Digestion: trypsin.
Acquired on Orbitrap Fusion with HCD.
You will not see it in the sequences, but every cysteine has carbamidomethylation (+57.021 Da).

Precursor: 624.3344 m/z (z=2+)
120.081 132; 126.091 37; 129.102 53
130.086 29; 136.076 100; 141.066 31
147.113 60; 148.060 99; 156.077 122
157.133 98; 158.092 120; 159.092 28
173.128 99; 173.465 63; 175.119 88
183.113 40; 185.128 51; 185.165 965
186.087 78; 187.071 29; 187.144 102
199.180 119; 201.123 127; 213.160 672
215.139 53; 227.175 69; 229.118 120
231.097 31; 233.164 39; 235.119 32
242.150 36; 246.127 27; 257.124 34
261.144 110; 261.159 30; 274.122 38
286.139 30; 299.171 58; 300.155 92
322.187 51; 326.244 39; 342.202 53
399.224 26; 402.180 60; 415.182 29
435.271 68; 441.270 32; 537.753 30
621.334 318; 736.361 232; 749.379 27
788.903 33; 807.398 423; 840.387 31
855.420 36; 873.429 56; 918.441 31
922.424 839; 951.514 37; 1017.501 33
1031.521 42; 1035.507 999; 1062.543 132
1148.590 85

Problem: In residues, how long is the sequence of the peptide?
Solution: Its length is 11 residues.

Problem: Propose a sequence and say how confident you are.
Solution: VLLDADGELFR (prob. 0.99)

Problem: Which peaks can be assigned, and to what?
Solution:
Imm-F: 120.081
y1-NH3: 158.092
y1: 175.119
a2: 185.165
int(DA): 187.071
int(LL-CO): 199.180
int(LD-CO): 201.123
b2: 213.160
int(LL): 227.175
int(LD): 229.118
int(LF-CO): 233.164
int(LF): 261.159
int(LDA): 300.155
y2: 322.187
b3: 326.244
int(LLD): 342.202
int(LDAD): 415.182
y3: 435.271
b4: 441.270
y5: 621.334
y6: 736.361
y7: 807.398
y8: 922.424
y9-H2O: 1017.501
y9: 1035.507
y10: 1148.590

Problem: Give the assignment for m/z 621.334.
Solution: mz=621.334; ion=y5; description=the last 5 residues (GELFR), charge 1+